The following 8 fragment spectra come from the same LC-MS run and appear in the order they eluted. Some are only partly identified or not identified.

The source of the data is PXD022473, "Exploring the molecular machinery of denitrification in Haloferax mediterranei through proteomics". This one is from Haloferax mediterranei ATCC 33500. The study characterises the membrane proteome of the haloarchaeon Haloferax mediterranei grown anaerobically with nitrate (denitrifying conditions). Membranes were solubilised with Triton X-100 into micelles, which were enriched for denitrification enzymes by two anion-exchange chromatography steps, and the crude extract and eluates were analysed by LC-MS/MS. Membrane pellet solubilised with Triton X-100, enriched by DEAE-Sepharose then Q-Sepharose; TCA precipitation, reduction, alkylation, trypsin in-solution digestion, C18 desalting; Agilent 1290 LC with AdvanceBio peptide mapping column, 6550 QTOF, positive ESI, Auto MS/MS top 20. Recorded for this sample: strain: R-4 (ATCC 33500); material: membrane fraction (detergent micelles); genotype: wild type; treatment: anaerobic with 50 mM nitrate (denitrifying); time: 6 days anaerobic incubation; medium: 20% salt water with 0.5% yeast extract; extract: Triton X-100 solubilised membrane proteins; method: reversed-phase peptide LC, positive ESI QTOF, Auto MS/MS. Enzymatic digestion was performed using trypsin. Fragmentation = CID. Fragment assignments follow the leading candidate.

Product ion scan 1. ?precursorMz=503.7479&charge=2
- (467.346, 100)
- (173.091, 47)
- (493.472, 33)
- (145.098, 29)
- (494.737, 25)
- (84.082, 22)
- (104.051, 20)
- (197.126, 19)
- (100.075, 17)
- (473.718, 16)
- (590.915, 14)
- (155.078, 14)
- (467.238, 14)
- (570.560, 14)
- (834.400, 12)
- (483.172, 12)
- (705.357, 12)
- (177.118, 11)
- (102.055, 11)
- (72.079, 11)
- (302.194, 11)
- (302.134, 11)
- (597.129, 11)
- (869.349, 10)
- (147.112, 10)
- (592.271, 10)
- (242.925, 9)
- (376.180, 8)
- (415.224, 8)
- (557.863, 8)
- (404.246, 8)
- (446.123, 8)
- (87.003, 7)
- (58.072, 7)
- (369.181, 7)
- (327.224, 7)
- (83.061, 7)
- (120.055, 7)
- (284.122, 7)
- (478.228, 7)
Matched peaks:
147.11 → y1
478.23 → y4
592.27 → y5
705.36 → y6
834.40 → y7
173.09 → b2
302.13 → b3
415.22 → b4
284.12 → b3-H2O
145.10 → a2
494.74 → prec-H2O^2
102.06 → Imm-E
104.05 → Imm-M
Peptide candidates:
1) ATEINEAMK, 0.99
Modifications: none
Taxon: Haloferax mediterranei

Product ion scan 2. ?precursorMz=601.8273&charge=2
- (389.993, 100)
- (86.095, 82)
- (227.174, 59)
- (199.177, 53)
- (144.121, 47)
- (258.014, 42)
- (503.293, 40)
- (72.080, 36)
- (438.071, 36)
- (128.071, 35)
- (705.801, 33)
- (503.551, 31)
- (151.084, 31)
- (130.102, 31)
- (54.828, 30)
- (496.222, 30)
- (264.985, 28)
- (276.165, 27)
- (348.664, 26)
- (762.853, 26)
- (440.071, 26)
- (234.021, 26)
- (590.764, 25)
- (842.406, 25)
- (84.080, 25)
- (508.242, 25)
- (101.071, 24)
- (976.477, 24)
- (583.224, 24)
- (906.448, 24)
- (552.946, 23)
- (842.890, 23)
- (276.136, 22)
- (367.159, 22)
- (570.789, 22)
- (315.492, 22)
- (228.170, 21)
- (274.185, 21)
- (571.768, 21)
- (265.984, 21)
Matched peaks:
274.19 → y2
976.48 → y10
227.17 → b2
199.18 → a2
72.08 → Imm-V
86.10 → Imm-L/I
Peptide candidates:
1) ILAASAEAAMVR, 0.60

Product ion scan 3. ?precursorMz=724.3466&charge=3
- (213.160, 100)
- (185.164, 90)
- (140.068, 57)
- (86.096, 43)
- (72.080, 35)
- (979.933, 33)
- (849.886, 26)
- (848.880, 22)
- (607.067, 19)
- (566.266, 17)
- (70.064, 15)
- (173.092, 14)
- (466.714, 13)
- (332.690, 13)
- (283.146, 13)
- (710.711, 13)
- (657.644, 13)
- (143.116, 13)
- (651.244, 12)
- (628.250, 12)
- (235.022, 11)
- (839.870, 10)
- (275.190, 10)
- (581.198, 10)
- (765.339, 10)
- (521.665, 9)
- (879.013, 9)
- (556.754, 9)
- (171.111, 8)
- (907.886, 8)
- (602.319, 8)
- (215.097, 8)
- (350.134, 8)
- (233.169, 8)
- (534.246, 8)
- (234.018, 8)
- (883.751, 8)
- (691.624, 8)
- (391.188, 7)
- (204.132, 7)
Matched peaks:
204.13 → y2
848.88 → y15^2
979.93 → y17^2
213.16 → b2
839.87 → y15-H2O^2
185.16 → a2
70.06 → Imm-P
72.08 → Imm-V
86.10 → Imm-L/I
Peptide candidates:
1) VIFDPAVQYM[+15.9949]EASHSEFGK, 0.60

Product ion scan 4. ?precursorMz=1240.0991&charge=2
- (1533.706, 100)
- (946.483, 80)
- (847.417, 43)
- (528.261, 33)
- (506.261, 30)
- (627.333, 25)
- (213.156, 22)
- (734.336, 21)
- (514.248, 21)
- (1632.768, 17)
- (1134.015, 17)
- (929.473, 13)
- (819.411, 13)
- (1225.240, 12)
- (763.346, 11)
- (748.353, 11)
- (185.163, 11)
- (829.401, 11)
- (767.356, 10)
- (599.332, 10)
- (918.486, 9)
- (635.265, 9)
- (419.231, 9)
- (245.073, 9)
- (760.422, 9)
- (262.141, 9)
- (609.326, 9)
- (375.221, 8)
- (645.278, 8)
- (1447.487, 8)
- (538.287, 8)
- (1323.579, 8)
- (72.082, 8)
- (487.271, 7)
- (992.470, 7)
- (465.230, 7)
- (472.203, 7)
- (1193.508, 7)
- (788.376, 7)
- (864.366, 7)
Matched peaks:
262.14 → y2
375.22 → y3
506.26 → y4
992.47 → y8
1323.58 → y11
1533.71 → y13
767.36 → y13^2
1632.77 → y14
1134.02 → y20^2
213.16 → b2
528.26 → b5
627.33 → b6
847.42 → b8
946.48 → b9
609.33 → b6-H2O
829.40 → b8-H2O
185.16 → a2
918.49 → a9
245.07 → int DE
72.08 → Imm-V
Peptide candidates:
1) IVADEVGYVPLSEDTQQEMLDK, 0.90
Modifications: none
Taxon: Haloferax mediterranei

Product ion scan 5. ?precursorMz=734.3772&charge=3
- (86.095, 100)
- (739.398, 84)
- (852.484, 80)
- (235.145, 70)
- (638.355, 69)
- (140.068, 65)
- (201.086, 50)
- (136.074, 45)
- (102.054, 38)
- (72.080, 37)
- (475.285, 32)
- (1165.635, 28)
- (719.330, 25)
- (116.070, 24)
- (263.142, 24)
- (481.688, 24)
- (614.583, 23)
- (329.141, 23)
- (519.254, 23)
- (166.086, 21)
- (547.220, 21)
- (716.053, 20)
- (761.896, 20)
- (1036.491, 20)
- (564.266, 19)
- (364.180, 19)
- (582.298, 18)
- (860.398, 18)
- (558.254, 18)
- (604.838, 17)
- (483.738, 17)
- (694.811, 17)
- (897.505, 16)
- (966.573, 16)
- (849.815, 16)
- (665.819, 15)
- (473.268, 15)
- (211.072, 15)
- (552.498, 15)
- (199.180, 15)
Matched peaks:
475.29 → y5
638.36 → y6
739.40 → y7
852.48 → y8
1165.64 → y11
761.90 → y15^2
263.14 → b2
364.18 → b3
1036.49 → b10
235.15 → a2
201.09 → int AE
72.08 → Imm-V
86.10 → Imm-L/I
102.05 → Imm-E
136.07 → Imm-Y
Peptide candidates:
1) YVTSEVTQGAAEILTYGTAVK, 0.90
Modifications: none
Taxon: Haloferax mediterranei

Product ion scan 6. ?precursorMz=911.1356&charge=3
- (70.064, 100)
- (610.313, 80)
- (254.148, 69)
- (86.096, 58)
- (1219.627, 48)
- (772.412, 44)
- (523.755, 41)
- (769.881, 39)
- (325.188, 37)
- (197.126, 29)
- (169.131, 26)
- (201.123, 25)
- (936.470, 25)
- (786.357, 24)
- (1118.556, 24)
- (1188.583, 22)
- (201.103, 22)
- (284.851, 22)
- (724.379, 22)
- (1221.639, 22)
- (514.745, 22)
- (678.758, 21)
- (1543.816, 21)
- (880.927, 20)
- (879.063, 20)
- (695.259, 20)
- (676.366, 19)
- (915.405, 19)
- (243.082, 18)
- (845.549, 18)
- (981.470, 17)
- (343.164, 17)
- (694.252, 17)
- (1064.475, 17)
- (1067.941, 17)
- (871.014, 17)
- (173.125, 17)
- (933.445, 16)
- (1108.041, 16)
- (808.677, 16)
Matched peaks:
325.19 → y6^2
936.47 → y9
1219.63 → y12
610.31 → y12^2
1543.82 → y16
772.41 → y16^2
786.36 → b7
933.45 → b8
1188.58 → b11
201.12 → y2-NH3
915.41 → b8-H2O
169.13 → int PV-CO
197.13 → int PV
254.15 → int PVG
70.06 → Imm-P
86.10 → Imm-L/I
Peptide candidates:
1) EATNIQEFLAAPVGAPSVSEAVFANAK, 0.60

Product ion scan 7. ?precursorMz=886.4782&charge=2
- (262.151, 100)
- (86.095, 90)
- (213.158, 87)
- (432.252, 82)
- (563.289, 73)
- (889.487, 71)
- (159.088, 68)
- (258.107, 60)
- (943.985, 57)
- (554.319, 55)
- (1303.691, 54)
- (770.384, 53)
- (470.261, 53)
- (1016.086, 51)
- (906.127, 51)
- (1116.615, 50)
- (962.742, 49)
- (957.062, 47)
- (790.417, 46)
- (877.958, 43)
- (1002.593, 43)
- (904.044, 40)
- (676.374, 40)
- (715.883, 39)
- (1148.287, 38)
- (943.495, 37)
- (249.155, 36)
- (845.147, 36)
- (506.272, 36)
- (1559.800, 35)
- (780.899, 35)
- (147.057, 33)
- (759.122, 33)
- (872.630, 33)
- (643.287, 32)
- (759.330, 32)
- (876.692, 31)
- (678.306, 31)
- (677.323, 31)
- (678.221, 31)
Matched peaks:
262.15 → y2
432.25 → y4
563.29 → y5
676.37 → y6
790.42 → y7
889.49 → y8
1002.59 → y9
1116.62 → y10
715.88 → y12^2
1559.80 → y13
213.16 → b2
470.26 → b4
770.38 → b6
877.96 → prec-NH3^2
258.11 → int EQ
86.10 → Imm-L/I
Peptide candidates:
1) IVEQWNLVNLMGISR, 0.99
Modifications: none
Taxon: Haloferax mediterranei

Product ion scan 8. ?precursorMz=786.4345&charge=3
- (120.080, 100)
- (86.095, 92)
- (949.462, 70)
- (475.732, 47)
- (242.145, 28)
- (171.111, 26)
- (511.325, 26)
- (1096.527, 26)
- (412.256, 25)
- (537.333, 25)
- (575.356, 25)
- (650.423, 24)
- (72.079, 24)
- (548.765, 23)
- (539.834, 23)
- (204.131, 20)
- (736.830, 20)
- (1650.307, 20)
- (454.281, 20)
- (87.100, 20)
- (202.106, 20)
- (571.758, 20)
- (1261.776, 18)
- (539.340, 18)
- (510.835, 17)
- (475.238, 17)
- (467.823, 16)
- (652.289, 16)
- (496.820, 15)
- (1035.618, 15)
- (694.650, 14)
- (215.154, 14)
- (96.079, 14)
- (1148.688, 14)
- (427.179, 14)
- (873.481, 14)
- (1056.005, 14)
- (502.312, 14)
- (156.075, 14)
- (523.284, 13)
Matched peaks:
204.13 → y2
523.28 → y5
949.46 → y9
475.24 → y9^2
1096.53 → y10
548.77 → y10^2
873.48 → y17^2
171.11 → b2
412.26 → b4
1148.69 → b12
1261.78 → b13
427.18 → int PDVD
537.33 → int PVVLGA
72.08 → Imm-V
86.10 → Imm-L/I
120.08 → Imm-F
87.10 → Imm-L/I isotope
Peptide candidates:
1) IGQLSLPVVLGALFPDVDTAFGK, 0.90
Modifications: none
Taxon: Haloferax mediterranei